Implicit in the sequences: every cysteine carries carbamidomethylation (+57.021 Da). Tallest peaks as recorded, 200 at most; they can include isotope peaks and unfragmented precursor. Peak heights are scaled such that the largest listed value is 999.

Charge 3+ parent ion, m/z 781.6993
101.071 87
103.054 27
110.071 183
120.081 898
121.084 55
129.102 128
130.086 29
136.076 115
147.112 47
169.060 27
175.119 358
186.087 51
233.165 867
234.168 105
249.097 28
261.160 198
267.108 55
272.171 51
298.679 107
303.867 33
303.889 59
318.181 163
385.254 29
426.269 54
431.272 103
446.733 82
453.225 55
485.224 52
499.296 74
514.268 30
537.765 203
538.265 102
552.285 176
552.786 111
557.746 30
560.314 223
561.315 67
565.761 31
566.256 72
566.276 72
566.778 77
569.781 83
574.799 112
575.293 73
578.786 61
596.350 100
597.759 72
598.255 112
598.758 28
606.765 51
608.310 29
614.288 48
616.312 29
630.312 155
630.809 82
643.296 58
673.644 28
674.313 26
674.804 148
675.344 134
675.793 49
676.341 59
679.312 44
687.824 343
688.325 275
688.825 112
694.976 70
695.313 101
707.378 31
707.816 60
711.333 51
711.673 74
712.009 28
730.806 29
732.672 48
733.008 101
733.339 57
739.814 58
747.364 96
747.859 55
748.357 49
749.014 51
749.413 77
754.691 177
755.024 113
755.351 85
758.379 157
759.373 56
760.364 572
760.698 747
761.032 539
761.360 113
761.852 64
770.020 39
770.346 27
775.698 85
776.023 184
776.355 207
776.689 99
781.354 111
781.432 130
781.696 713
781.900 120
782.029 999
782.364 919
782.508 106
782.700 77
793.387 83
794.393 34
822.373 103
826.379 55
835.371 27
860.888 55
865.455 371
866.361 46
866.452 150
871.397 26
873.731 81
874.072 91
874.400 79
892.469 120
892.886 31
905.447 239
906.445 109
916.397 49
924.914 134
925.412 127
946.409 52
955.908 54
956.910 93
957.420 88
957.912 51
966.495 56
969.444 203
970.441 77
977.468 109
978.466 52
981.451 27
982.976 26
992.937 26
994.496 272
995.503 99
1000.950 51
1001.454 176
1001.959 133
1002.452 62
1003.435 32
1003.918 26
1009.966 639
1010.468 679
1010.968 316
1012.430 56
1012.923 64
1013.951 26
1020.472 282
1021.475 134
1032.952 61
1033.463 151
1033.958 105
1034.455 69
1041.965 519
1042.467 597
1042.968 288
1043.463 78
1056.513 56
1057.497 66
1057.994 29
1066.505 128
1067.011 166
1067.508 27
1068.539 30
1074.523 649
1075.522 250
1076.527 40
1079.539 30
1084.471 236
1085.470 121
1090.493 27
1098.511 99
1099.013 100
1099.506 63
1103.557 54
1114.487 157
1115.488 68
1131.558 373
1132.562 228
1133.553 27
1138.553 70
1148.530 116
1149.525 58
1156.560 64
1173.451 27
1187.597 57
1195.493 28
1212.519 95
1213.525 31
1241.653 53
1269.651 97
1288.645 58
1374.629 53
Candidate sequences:
  FLGLYRDEHQDFM(+15.99)DEQKR	99%
Modified residues: oxidation on M13; Mass error: +0.5 ppm; Cleavages seen: 13 of 17; Measured neutral mass: 2342.076 Da; Stretches of unproven order: L4-D7, Q16-K17
Fragment matches:
immonium Q 101.071
immonium H 110.071
immonium F 120.081
immonium F 13C 121.084
immonium Y 136.076
y1 175.119
a2 233.165
a2 13C 234.168
internal EH-H2O 249.097
b2 261.160
internal EH 267.108
b3 318.181
y7-CH4SO²⁺ 453.225
y7²⁺ 485.224
y4 560.314
y4 13C 561.315
b9²⁺ 566.276
b9²⁺ 13C 566.778
y9-H2O²⁺ 597.759
y9-NH3²⁺ 598.255
y9-NH3²⁺ 13C 598.758
y9²⁺ 606.765
b10²⁺ 630.312
b10²⁺ 13C 630.809
y5 675.344
y5 13C 676.341
b11-NH3²⁺ 679.312
b11²⁺ 687.824
b11²⁺ 13C 688.325
b11²⁺ 13C2 688.825
y16³⁺ 694.976
y16³⁺ 13C 695.313
y11-CH4SO²⁺ 707.816
y11-H2O²⁺ 730.806
y17³⁺ 732.672
y17³⁺ 13C 733.008
y17³⁺ 13C2 733.339
y11²⁺ 739.814
y6-CH4SO 758.379
precursor-CH4SO³⁺ 760.364
precursor-CH4SO³⁺ 13C 760.698
precursor-CH4SO³⁺ 13C2 761.032
precursor-CH4SO³⁺ 13C3 761.360
precursor-H2O³⁺ 775.698
precursor-NH3³⁺ 776.023
precursor-NH3³⁺ 13C 776.355
precursor-NH3³⁺ 13C2 776.689
precursor³⁺ 781.696
precursor³⁺ 13C 782.029
precursor³⁺ 13C2 782.364
precursor³⁺ 13C3 782.700
y6 822.373
b7 865.455
b7 13C 866.452
y7-CH4SO 905.447
y7-CH4SO 13C 906.445
b15²⁺ 956.910
b15²⁺ 13C 957.420
y7 969.444
y7 13C 970.441
b8-NH3 977.468
b8-NH3 13C 978.466
b8 994.496
b8 13C 995.503
y16-CH4SO²⁺ 1009.966
y16-CH4SO²⁺ 13C 1010.468
y16-CH4SO²⁺ 13C2 1010.968
b16-NH3²⁺ 1012.430
b16-NH3²⁺ 13C 1012.923
y8-CH4SO 1020.472
y8-CH4SO 13C 1021.475
y16-H2O²⁺ 1032.952
y16-NH3²⁺ 1033.463
y16-NH3²⁺ 13C 1033.958
y16-NH3²⁺ 13C2 1034.455
y16²⁺ 1041.965
y16²⁺ 13C 1042.467
y16²⁺ 13C2 1042.968
y16²⁺ 13C3 1043.463
y17-CH4SO²⁺ 1066.505
y17-CH4SO²⁺ 13C 1067.011
y17-CH4SO²⁺ 13C2 1067.508
y8 1084.471
y8 13C 1085.470
y17²⁺ 1098.511
y17²⁺ 13C 1099.013
y17²⁺ 13C2 1099.506
a9 1103.557
b9 1131.558
b9 13C 1132.562
y9-CH4SO 1148.530
y9-CH4SO 13C 1149.525
y9-NH3 1195.493
y9 1212.519
y9 13C 1213.525
b11 1374.629

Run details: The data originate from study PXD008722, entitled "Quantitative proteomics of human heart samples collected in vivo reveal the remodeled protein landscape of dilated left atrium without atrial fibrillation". Sample from Homo sapiens. The digestion used trypsin. Instrument used: Q Exactive. Fragmentation used: HCD.